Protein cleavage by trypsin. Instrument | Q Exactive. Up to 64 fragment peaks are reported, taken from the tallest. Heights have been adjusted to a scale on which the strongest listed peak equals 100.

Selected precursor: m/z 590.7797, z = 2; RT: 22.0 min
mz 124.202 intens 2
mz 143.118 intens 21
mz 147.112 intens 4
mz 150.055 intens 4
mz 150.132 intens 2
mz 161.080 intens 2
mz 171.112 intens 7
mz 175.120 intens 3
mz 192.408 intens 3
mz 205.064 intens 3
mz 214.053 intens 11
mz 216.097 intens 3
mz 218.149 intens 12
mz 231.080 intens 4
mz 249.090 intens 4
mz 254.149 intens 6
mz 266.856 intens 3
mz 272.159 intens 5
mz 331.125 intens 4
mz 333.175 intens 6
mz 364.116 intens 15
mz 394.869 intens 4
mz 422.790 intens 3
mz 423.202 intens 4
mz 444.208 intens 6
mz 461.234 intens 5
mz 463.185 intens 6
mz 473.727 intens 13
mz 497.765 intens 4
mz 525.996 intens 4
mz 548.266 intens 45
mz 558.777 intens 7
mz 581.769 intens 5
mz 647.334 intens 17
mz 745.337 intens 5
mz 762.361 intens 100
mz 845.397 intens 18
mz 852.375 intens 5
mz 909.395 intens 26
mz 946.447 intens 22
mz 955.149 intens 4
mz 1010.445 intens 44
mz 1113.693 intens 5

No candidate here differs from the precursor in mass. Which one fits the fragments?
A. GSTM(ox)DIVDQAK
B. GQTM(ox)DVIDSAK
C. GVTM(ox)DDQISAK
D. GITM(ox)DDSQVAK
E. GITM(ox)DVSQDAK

E. The b and y ions that match come to 3 for A, 2 for B, 2 for C, 8 for D and 11 for E.

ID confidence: very high, 99%
Assigned peaks: 143.118 a_2, 147.112 y_1, 171.112 b_2, 216.097 internal SQ, 218.149 y_2, 231.080 internal TM(ox)-H2O, 249.090 internal TM(ox), 254.149 b_3-H2O, 272.159 b_3, 331.125 internal SQD, 333.175 y_3, 364.116 internal TM(ox)D, 444.208 y_4-NH3, 461.234 y_4, 463.185 internal TM(ox)DV, 548.266 y_5, 558.777 prec-CH4SO^2+, 581.769 prec-H2O^2+, 647.334 y_6, 745.337 y_7-NH3, 762.361 y_7, 845.397 y_8-CH4SO, 909.395 y_8, 946.447 y_9-CH4SO, 1010.445 y_9